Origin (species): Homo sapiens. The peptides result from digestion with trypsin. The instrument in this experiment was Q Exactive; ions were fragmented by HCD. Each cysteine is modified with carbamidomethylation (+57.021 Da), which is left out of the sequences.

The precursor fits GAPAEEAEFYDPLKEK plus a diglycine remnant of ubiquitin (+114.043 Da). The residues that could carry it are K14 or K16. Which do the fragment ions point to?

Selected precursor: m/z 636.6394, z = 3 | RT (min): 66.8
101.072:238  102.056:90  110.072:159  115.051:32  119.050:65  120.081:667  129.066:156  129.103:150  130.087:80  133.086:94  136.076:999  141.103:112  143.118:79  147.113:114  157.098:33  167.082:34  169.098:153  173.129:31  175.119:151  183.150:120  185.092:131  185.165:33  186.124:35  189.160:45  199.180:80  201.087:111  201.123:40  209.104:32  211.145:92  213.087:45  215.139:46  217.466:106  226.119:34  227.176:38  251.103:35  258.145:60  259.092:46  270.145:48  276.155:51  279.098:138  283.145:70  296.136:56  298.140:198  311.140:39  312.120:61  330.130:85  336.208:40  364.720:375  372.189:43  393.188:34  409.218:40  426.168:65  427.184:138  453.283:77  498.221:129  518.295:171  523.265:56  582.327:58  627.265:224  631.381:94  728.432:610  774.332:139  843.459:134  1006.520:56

For y1+ at 147.113 and y2+ at 276.155, K14 gives a match and placement on K16 gives none. The modification is assigned to K14: GAPAEEAEFYDPLK(+114.04)EK.

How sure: almost certain, 99%
Peak annotations:
* 136.076 = Imm-Y
* 120.081 = Imm-F
* 728.432 = y5+
* 364.720 = y5++
* 101.072 = a2+
* 627.265 = internal-PAEEAE
* 298.140 = internal-PAE
* 518.295 = y3+
* 129.066 = b2+
* 169.098 = internal-AP
* 129.103 = y1-H2O+
* 427.184 = internal-PAEE
* 279.098 = internal-YD
* 843.459 = y6+
* 185.092 = internal-DP-CO
* 498.221 = internal-PAEEA
* 183.150 = internal-PL-CO
* 147.113 = y1+
* 141.103 = internal-AP-CO
* 201.087 = internal-AE
* 631.381 = y4+
* 211.145 = internal-PL
* 102.056 = Imm-E
* 330.130 = internal-AEE
* 130.087 = y1-NH3+
* 453.283 = internal-PLK(+114.04)
* 283.145 = internal-FY-CO
* 426.168 = internal-FYD
* 312.120 = internal-AEE-H2O
* 258.145 = y2-H2O+
* 582.327 = internal-PLK(+114.04)E
* 1006.520 = y7+
* 276.155 = y2+
* 259.092 = internal-EE
* 213.087 = internal-DP
* 372.189 = internal-K(+114.04)E
* 311.140 = internal-FY
* 251.103 = internal-YD-CO
* 226.119 = b3+